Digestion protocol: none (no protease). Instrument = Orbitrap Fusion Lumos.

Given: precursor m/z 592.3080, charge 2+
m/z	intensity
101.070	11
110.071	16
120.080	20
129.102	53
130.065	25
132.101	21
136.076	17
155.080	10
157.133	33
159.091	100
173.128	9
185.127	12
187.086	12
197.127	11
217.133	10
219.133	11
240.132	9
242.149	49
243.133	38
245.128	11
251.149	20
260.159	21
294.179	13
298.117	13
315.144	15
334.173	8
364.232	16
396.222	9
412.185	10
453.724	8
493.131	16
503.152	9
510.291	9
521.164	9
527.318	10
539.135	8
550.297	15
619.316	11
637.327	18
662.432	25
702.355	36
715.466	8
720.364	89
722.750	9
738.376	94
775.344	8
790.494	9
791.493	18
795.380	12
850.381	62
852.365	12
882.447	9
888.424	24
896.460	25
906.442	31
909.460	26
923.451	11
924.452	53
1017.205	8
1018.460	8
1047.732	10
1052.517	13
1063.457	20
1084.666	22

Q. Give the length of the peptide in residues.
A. The peptide is 10 residues long.

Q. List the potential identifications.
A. HLLEGSTWQL [99%]

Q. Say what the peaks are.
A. immonium W at 159.091 | b7 at 738.376 | b7-H2O at 720.364 | b8 at 924.452 | y2-H2O at 242.149 | y2-NH3 at 243.133 | b8-H2O at 906.442 | a8 at 896.460 | y2 at 260.159 | y1 at 132.101 | b2 at 251.149 | b6 at 637.327 | b3 at 364.232 | immonium H at 110.071 | internal WQ at 315.144 | b5 at 550.297 | b9 at 1052.517 | immonium Q at 101.070 | b6-H2O at 619.316 | b8-H2O++ at 453.724

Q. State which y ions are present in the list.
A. y1 and y2.

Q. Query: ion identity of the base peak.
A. The peak at m/z 159.091 is the ion immonium W, which here means the immonium ion of tryptophan.

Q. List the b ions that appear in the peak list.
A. b2, b3, b5, b6, b7, b8 and b9.

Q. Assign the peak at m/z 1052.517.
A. The m/z 1052.517 peak is b9, meaning the first 9 residues (HLLEGSTWQ), charge 1+.